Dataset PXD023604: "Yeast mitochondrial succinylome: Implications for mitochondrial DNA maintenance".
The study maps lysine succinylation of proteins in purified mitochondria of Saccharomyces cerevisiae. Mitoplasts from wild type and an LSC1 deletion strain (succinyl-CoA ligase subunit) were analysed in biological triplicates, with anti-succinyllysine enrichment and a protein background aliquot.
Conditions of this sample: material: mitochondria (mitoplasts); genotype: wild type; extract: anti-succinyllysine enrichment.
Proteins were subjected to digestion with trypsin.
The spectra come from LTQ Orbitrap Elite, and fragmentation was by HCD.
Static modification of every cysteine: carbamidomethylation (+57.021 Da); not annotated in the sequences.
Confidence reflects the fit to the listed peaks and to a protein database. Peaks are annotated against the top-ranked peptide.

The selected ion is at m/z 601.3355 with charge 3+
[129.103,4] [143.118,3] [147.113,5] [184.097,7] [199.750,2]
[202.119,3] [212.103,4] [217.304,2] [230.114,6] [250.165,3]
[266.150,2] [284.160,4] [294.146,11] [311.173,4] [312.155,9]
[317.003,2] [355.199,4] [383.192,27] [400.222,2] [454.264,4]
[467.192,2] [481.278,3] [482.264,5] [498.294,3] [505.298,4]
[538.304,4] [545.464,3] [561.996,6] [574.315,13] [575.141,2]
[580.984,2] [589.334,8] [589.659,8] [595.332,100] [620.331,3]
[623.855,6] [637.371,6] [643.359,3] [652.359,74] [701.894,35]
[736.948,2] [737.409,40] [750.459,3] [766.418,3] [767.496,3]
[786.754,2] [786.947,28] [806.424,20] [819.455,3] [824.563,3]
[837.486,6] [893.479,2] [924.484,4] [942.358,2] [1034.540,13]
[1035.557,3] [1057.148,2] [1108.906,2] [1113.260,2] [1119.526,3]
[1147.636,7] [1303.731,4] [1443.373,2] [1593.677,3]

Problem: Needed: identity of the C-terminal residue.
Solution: K (lysine).

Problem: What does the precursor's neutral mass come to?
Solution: In daltons, 1800.985, from (m/z − 1.00728) × 3.

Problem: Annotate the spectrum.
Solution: 147.113 (y(1)), 505.298 (y(4)), 620.331 (y(5)), 806.424 (y(7)), 1034.540 (y(8)), 1147.636 (y(9)), 574.315 (y(9)++), 623.855 (y(10)++), 1303.731 (y(11)), 652.359 (y(11)++), 701.894 (y(12)++), 737.409 (y(13)++), 786.947 (y(14)++), 837.486 (y(15)++), 230.114 (b(2)), 400.222 (b(4)), 129.103 (y(1)-H2O), 643.359 (y(11)-H2O++), 212.103 (b(2)-H2O), 311.173 (b(3)-H2O), 312.155 (b(3)-NH3), 383.192 (b(4)-NH3), 481.278 (b(5)-H2O), 482.264 (b(5)-NH3), 538.304 (b(6)-H2O), 637.371 (b(7)-H2O), 750.459 (b(8)-H2O), 819.455 (b(15)-H2O++), 202.119 (a(2)), 595.332 (parent-H2O+++), 498.294 (int(GVIK(+100.02)))

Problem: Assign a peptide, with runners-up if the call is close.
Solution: QTVAVGVIK(+100.02)SVDKTEK (almost certain, 99%)

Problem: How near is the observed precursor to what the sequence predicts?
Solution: That is an error of +0.8 ppm, since the calculated m/z is 601.3350.